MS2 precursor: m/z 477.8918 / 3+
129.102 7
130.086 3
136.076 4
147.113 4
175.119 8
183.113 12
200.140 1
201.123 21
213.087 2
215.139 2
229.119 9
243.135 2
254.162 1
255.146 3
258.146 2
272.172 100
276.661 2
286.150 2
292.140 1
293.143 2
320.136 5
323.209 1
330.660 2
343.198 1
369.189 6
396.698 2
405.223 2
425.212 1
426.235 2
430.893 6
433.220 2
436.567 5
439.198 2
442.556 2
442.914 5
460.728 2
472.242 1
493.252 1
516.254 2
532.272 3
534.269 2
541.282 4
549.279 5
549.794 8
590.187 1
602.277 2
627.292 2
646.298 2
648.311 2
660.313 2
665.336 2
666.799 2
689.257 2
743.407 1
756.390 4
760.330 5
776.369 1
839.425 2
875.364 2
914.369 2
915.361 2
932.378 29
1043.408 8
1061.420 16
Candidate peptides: {"VEGDNC[+71.0371]EVKDPR": 0.75}
Matched peaks: y1 = 175.119, a2 = 201.123, internal DP = 213.087, b2 = 229.119, y2-H2O = 254.162, y2-NH3 = 255.146, y2 = 272.172, internal VKD = 343.198, y3-H2O = 369.189, internal EVKD = 472.242, y8(2+) = 516.254, y10(2+) = 602.277, y11(2+) = 666.799, b6 = 689.257, y6 = 743.407

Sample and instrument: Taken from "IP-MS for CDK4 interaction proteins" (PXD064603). Species: Homo sapiens. Experimental condition: strain: HEK-293T; material: cells; genotype: Flag-CDK4 overexpression; treatment: anti-Flag immunoprecipitation; time: 48 h after transfection; extract: Flag M2-agarose pull-down, SDS-PAGE. Digestion protease: trypsin. Acquisition: HCD on Orbitrap Fusion Lumos.